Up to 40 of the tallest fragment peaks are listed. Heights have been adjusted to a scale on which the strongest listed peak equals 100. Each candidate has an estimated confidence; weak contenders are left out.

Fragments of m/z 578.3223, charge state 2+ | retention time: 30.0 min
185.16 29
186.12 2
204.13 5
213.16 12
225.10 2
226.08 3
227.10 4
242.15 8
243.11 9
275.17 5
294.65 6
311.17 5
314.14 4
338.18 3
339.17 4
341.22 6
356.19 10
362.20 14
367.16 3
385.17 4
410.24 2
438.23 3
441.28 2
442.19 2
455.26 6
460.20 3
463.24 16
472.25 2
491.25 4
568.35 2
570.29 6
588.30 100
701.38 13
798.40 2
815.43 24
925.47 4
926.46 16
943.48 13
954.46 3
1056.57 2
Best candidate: VLQNIPESAGK
Certainty: 0.99
Modified residues: none
Chemical formula: C50H86N14O17
Theoretical neutral mass: 1154.6295 Da
Precursor mass error: +0.4 ppm
Bond coverage: 9 of 10
Protein match: 8-amino-7-oxononanoate synthase (bioF-1, Q8KB43)
Position in protein: 182-192
Species: Chlorobaculum tepidum
Observed mass: 1154.630 Da
Residues whose order the peaks leave open: G10-K11
Peak assignments: 185.16 = a2 | 186.12 = y2-H2O | 204.13 = y2 | 213.16 = b2 | 227.10 = internal PE | 242.15 = internal LQ | 243.11 = internal QN | 275.17 = y3 | 294.65 = y6^2 | 314.14 = internal PES | 341.22 = b3 | 356.19 = internal LQN | 362.20 = y4 | 385.17 = internal PESA | 438.23 = b4-NH3 | 442.19 = internal PESAG | 455.26 = b4 | 463.24 = y9-H2O^2 | 472.25 = y9^2 | 491.25 = y5 | 568.35 = b5 | 570.29 = y6-H2O | 588.30 = y6 | 701.38 = y7 | 798.40 = y8-NH3 | 815.43 = y8 | 925.47 = y9-H2O | 926.46 = y9-NH3 | 943.48 = y9 | 1056.57 = y10

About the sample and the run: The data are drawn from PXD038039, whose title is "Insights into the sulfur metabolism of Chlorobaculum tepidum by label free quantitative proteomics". The sample originates from Chlorobaculum tepidum TLS. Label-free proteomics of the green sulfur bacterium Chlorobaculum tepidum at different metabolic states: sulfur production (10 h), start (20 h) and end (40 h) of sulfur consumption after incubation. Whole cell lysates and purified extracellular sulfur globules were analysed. Peptides were produced with trypsin as the protease. The data were collected using HCD fragmentation.